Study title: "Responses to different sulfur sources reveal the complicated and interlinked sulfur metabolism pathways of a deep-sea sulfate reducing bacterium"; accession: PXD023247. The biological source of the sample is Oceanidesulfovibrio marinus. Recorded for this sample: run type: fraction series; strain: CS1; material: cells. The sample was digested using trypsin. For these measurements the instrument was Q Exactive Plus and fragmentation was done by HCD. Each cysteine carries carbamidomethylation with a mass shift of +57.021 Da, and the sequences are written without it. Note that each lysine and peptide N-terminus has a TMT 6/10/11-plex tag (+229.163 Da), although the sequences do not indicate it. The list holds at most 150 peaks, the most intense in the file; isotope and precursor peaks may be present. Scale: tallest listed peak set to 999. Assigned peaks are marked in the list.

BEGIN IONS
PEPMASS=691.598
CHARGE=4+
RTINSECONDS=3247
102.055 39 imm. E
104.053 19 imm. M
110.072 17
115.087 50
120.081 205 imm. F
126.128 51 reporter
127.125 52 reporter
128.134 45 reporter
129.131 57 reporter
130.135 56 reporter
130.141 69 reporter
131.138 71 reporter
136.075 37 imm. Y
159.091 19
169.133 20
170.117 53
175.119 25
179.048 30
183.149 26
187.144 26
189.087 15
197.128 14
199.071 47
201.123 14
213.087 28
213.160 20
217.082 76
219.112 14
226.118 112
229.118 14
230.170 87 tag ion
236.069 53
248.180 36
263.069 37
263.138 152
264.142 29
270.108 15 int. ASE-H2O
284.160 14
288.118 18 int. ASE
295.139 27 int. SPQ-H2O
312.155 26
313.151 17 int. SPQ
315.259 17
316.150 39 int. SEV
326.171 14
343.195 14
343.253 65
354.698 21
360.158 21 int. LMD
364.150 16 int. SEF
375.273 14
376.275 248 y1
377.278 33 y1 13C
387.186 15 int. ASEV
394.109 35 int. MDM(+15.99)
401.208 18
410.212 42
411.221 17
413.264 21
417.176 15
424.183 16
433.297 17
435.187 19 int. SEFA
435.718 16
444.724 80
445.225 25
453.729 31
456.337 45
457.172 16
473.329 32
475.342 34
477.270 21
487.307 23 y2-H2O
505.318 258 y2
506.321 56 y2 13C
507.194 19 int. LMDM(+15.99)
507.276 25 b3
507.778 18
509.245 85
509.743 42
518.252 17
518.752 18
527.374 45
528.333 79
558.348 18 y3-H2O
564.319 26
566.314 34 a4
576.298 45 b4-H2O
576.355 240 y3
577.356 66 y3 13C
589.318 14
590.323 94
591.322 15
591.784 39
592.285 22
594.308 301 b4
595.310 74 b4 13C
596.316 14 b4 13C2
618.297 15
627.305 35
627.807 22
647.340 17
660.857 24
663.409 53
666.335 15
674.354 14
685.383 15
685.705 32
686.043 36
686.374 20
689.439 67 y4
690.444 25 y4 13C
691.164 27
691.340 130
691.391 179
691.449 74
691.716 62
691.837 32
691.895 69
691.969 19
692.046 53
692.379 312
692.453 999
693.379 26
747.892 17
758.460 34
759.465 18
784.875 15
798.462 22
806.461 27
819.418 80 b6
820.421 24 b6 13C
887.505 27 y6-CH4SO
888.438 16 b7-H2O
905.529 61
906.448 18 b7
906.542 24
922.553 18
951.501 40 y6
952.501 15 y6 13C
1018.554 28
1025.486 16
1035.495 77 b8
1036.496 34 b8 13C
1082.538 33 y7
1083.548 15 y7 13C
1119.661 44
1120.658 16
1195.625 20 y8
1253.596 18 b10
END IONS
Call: GYGSPQSEFASEVLMDM(+15.99)LAEK [very likely, 95%]
Elemental formula: C115[13C]8H193N25[15N]2O40S2
Calculated mass: 2762.3549 Da
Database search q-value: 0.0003
Observed mass: 2762.363 Da